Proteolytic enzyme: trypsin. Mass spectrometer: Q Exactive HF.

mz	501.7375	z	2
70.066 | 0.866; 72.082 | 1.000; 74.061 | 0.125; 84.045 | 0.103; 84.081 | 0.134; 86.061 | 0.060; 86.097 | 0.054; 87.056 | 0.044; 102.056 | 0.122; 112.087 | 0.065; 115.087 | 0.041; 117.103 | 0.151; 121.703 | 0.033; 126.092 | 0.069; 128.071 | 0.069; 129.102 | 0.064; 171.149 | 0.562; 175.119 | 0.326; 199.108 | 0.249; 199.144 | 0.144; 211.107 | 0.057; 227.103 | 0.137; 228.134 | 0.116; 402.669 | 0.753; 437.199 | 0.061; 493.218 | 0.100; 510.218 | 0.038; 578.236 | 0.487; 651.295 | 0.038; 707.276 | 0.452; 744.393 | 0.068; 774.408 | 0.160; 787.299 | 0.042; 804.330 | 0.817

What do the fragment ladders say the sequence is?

From precursor m/z 501.7375 and charge 2+, the neutral mass comes to 1001.460 Da.

y series, read from the C-terminus, starting from water plus a proton (19.018):
y1 175.119: +156.101 = R
y 578.236: +403.117 = a gap, not read here
y 707.276: +129.040 = E
y 804.330: +97.054 = P
Gap between the last y ion and the whole peptide (MH+): 198.14 = tentatively V + V

Sequence with mass gaps: [gap 198.14]PE[gap 403.117]R.

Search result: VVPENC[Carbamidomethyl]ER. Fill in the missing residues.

198.14: VV, 198.137 by calculation
403.117: NC[Carbamidomethyl]E, 403.116 by calculation
The whole peptide comes to 1001.460 Da, against 1001.460 measured.

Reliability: 99%
Peak annotations:
175.119 → y1
578.236 → y4
707.276 → y5
804.330 → y6
402.669 → y6(2+)
199.144 → b2
787.299 → y6-NH3
171.149 → a2
199.108 → internal-PE-CO
227.103 → internal-PE
70.066 → P immonium
72.082 → V immonium
84.045 → E-H2O immonium
87.056 → N immonium
102.056 → E immonium
112.087 → R-NH3 immonium